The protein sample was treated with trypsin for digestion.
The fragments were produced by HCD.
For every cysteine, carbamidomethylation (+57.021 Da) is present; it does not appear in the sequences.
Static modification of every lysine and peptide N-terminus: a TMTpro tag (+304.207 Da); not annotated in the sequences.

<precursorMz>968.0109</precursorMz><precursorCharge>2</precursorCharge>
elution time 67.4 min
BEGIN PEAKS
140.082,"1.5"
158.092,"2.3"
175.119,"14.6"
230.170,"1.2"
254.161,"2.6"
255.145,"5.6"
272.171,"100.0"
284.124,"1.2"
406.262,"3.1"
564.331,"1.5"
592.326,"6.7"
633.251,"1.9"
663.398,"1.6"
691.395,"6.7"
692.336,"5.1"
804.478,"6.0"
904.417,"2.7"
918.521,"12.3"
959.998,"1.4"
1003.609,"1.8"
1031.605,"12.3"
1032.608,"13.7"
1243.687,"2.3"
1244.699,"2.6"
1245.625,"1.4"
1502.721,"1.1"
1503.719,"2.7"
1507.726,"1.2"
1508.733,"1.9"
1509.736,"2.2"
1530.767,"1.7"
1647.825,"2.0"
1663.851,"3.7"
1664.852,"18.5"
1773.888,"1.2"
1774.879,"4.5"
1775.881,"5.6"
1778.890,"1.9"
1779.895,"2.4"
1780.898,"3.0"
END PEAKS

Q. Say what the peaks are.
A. 175.119 y1 +R; 272.171 y2 +P; 692.336 y6; 904.417 y8 +PD; 406.262 b1 +T; 592.326 b3 +GE; 691.395 b4 +V; 804.478 b5 +L; 918.521 b6 +N; 1031.605 b7 +I; 1243.687 b9 +PD; 1663.851 b13; 158.092 y1-NH3; 254.161 y2-H2O; 255.145 y2-NH3; 564.331 a3; 663.398 a4; 1003.609 a7; 284.124 PDA internal; 633.251 PDAYAD internal; 1032.608 b7 13C; 1244.699 b9 13C

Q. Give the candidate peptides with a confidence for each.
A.
1. TGEVLNIPDAYADPR [secure]

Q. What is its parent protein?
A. cAMP and cAMP-inhibited cGMP 3',5'-cyclic phosphodiesterase 10A (Pde10a, Q8CA95), residues 341 to 355; it is shared, with other genes numbering 1.

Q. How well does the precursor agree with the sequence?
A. +0.1 ppm, based on a calculated m/z of 968.0108.

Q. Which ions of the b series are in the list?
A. b1, b3, b4, b5, b6, b7, b9 and b13.

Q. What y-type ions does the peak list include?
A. y1, y2, y6 and y8.